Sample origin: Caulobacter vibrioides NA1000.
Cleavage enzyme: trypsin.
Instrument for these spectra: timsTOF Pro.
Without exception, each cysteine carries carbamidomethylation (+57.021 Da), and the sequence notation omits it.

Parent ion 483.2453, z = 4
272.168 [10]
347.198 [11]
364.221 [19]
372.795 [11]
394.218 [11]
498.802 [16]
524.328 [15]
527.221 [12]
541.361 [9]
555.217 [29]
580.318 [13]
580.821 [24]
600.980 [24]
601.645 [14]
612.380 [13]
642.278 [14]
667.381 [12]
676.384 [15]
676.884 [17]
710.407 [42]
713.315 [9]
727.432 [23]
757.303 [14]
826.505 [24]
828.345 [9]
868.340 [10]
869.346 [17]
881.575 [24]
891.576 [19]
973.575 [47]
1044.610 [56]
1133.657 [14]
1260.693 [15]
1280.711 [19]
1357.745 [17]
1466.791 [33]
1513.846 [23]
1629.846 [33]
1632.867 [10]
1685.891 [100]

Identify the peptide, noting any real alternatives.
  EDGDRPTDAFVWIRPR [0.99]

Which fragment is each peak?
* 272.168 = y2 +PR
* 541.361 = y4 +IR
* 727.432 = y5 +W
* 364.221 = y5++
* 826.505 = y6 +V
* 973.575 = y7 +F
* 1044.610 = y8 +A
* 580.318 = y9++ +D
* 1260.693 = y10 +T
* 1357.745 = y11 +P
* 1513.846 = y12 +R
* 1685.891 = y14 +GD
* 600.980 = y15+++ +D
* 524.328 = y4-NH3
* 710.407 = y5-NH3
* 555.217 = b5-H2O
* 868.340 = b8-H2O

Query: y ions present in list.
y2, y4, y5, y6, y7, y8, y9, y10, y11, y12, y14 and y15.